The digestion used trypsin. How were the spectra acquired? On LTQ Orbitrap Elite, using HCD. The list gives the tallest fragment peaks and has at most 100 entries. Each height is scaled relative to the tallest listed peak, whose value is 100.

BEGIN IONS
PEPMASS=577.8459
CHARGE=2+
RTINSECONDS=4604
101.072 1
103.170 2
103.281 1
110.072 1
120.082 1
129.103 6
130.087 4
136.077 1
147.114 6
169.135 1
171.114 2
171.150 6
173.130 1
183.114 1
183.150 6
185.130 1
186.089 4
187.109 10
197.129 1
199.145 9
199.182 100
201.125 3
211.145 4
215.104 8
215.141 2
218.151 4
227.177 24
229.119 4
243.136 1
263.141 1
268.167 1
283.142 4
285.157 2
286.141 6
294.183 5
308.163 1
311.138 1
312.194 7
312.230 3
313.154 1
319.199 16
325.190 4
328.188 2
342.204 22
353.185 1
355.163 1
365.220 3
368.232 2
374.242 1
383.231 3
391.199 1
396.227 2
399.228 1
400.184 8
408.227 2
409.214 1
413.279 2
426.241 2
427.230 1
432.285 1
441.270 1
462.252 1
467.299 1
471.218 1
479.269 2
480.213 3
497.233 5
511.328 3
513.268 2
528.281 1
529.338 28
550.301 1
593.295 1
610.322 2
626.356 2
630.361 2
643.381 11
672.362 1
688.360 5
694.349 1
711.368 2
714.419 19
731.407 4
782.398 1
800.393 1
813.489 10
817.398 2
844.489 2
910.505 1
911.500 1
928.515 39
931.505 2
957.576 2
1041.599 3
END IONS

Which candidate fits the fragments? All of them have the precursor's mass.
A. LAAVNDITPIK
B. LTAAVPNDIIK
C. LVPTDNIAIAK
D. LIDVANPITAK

Option D, LIDVANPITAK.

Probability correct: 99%
Peak labels:
m/z 147.114: y1 +K
m/z 218.151: y2 +A
m/z 319.199: y3 +T
m/z 432.285: y4 +I
m/z 529.338: y5 +P
m/z 643.381: y6 +N
m/z 714.419: y7 +A
m/z 813.489: y8 +V
m/z 928.515: y9 +D
m/z 1041.599: y10 +I
m/z 227.177: b2 +LI
m/z 342.204: b3 +D
m/z 441.270: b4 +V
m/z 626.356: b6 +AN
m/z 129.103: y1-H2O
m/z 130.087: y1-NH3
m/z 201.125: y2-NH3
m/z 511.328: y5-H2O
m/z 910.505: y9-H2O
m/z 199.182: a2
m/z 413.279: a4
m/z 171.114: internal VA
m/z 183.150: internal PI-CO
m/z 186.089: internal AN
m/z 187.109: internal DV-CO
m/z 197.129: internal IT-H2O
m/z 211.145: internal PI
m/z 215.104: internal DV
m/z 215.141: internal IT
m/z 229.119: internal ID
m/z 283.142: internal ANP
m/z 285.157: internal VAN
m/z 286.141: internal DVA
m/z 294.183: internal PIT-H2O
m/z 312.194: internal PIT
m/z 325.190: internal NPI
m/z 328.188: internal IDV
m/z 383.231: internal PITA
m/z 396.227: internal ANPI
m/z 399.228: internal IDVA
m/z 400.184: internal DVAN
m/z 426.241: internal NPIT